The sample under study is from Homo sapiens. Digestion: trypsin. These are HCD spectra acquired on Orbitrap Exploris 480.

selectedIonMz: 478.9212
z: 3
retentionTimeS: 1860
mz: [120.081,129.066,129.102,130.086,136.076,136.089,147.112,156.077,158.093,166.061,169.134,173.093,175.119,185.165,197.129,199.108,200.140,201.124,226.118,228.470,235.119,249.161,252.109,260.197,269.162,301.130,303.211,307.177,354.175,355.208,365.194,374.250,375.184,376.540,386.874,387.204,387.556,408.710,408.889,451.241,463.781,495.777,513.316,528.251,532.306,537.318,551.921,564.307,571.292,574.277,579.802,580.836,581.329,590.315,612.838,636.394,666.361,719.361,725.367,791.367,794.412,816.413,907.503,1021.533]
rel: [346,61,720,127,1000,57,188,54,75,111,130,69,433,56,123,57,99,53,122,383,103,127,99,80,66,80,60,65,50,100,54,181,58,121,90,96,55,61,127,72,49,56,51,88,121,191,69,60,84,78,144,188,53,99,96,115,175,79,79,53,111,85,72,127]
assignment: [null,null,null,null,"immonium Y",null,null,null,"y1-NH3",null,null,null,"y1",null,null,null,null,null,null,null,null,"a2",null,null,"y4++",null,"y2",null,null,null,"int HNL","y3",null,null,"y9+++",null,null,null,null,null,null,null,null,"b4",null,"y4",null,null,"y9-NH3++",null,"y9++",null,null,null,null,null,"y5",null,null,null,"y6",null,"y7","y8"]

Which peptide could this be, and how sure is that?
LYHNLQEYAKR
ID confidence: 0.99
Not ruled out: -